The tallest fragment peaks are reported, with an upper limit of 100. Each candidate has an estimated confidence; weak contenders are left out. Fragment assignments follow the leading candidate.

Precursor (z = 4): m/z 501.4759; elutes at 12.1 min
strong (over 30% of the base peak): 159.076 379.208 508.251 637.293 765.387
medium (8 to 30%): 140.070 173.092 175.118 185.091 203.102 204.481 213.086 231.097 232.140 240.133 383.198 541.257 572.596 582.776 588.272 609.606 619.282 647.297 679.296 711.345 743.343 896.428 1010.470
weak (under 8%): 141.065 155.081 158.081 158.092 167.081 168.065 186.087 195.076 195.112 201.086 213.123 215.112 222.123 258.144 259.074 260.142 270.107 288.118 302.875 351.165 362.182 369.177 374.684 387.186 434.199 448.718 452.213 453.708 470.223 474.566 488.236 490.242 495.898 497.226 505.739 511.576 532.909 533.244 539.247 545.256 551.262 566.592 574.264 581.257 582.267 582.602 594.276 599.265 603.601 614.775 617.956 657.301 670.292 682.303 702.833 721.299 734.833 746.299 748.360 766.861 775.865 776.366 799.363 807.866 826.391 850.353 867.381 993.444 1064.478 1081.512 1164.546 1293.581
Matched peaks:
175.118: y1
232.140: y2
379.208: y3
508.251: y4
637.293: y5
765.387: y6
383.198: y6++
896.428: y7
448.718: y7++
1010.470: y8
505.739: y8++
1081.512: y9
541.257: y9++
614.775: y10++
679.296: y11++
743.343: y12++
495.898: y12+++
807.866: y13++
572.596: y14+++
159.076: b2
288.118: b3
158.092: y1-NH3
215.112: y2-NH3
362.182: y3-NH3
490.242: y4-H2O
619.282: y5-H2O
748.360: y6-NH3
374.684: y6-NH3++
993.444: y8-NH3
1064.478: y9-NH3
1164.546: y10-CH4SO
582.776: y10-CH4SO++
1293.581: y11-CH4SO
647.297: y11-CH4SO++
670.292: y11-H2O++
711.345: y12-CH4SO++
734.833: y12-NH3++
775.865: y13-CH4SO++
141.065: b2-H2O
270.107: b3-H2O
173.092: int(AE-CO)
186.087: int(AN)
201.086: int(AE)
203.102: int(ET-CO)
213.086: int(ET-H2O)
231.097: int(ET)
240.133: int(EK-H2O)
258.144: int(EK)
260.142: int(MK)
369.177: int(EKE-H2O)
387.186: int(EKE)
488.236: int(ETEK)
776.366: y13-CH4SO++ iso1
Proposed sequence: SAETEKEM[Oxidation]ANMKEEFGR, probability 99%
Elemental formula: C81H131N23O32S2
Cleavages seen: 15 of 16
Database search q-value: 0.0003
Source protein: Myosin-6 (Myh6, Q02566)
Protein positions: 844-860
Species: Mus musculus
Measured neutral mass: 2001.874 Da

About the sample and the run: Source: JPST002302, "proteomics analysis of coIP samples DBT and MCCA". The sample material stems from Mus musculus. Conditions of this sample: treatment: anti-MCCA antibody pull-down. Proteolysis was carried out with trypsin. Data were collected with HCD fragmentation on Q Exactive.